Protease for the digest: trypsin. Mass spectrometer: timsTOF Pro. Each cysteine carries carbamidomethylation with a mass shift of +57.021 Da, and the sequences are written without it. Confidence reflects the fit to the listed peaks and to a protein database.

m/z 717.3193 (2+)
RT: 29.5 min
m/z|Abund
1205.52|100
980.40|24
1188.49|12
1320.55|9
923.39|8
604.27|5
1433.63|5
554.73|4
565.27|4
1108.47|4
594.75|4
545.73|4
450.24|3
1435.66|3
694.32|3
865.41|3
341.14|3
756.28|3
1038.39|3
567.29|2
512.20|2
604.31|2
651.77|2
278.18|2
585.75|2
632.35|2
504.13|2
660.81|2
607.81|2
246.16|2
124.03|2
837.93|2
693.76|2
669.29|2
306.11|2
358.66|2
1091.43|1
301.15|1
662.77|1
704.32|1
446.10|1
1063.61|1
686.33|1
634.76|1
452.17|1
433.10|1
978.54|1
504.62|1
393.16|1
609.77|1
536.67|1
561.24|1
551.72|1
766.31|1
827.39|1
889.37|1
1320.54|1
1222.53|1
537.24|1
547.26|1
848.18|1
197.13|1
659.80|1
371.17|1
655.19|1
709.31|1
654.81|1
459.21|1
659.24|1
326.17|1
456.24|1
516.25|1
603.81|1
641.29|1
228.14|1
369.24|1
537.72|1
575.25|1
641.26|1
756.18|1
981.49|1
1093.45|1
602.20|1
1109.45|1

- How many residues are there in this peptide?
  Number of residues: 14.

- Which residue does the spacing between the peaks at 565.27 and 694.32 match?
  Here the gap is 129.05, a match for glutamate (E) with its residue mass of 129.04.

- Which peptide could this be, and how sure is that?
  IDPQGGGDEDGFAR - firm

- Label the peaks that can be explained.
  246.16 y2 | 326.17 b3 | 450.24 y4 | 545.73 y11-18^2 | 547.26 y5-18 | 554.73 y11^2 | 565.27 y5 | 594.75 y12-17^2 | 651.77 y13-18^2 | 694.32 y6 | 923.39 y9 | 980.40 y10 | 1091.43 y11-17 | 1108.47 y11 | 1188.49 b12 | 1205.52 y12 | 1320.55 y13 | 1433.63 p

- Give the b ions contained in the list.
  b3 and b12.